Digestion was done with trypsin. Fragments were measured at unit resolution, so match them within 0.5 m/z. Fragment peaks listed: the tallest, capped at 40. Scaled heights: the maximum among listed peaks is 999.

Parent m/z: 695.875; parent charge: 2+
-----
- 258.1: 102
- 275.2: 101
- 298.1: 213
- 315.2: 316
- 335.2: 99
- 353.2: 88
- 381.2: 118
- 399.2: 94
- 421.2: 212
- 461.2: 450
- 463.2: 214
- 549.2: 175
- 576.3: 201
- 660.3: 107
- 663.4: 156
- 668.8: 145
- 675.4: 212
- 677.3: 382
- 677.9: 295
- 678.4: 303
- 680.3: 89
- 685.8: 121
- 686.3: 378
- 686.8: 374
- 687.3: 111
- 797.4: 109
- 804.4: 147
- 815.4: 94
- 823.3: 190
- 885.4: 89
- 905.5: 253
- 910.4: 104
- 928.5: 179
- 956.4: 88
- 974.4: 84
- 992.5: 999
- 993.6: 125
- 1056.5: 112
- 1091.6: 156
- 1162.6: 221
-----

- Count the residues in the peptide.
  Its length is 13 residues.

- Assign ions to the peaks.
  335.2 [y3 +TSK], 463.2 [y4 +Q], 576.3 [y5 +I], 675.4 [y6 +V], 804.4 [y7 +E], 905.5 [y8 +T], 992.5 [y9 +S], 1091.6 [y10 +V], 1162.6 [y11 +A], 399.2 [b4], 815.4 [b8], 928.5 [b9 +I], 1056.5 [b10 +Q], 974.4 [y9-H2O], 381.2 [b4-H2O], 797.4 [b8-H2O], 910.4 [b9-H2O], 686.8 [p-H2O²⁺], 993.6 [y9 13C]

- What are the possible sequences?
  EVAVSTEVIQTSK (0.99)

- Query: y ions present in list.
  y3, y4, y5, y6, y7, y8, y9, y10 and y11.